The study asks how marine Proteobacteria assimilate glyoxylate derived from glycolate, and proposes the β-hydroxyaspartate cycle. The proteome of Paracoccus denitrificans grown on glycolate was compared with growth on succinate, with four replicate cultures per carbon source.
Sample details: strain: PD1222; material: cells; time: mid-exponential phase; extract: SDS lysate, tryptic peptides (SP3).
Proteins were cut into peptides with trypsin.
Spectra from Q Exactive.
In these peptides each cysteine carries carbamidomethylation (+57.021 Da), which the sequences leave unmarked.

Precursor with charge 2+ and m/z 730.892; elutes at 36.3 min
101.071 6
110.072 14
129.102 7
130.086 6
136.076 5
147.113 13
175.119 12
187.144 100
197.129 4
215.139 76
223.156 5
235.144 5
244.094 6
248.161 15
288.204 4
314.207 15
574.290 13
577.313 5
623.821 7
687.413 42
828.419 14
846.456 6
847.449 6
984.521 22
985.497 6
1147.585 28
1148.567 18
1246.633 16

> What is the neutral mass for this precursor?
1459.769 Da, i.e. (m/z − 1.00728) × 2.

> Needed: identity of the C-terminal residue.
K, that is, lysine.

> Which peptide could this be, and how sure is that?
TIVYGVNHDTLTK
Match confidence: secure

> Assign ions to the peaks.
110.072 → imm. H
129.102 → y(1)-H2O+
130.086 → y(1)-NH3+
136.076 → imm. Y
147.113 → y(1)+
187.144 → a(2)+
197.129 → b(2)-H2O+
215.139 → b(2)+
248.161 → y(2)+
314.207 → b(3)+
574.290 → y(10)++
577.313 → y(5)+
623.821 → y(11)++
828.419 → y(7)+
984.521 → y(9)+
1147.585 → y(10)+
1246.633 → y(11)+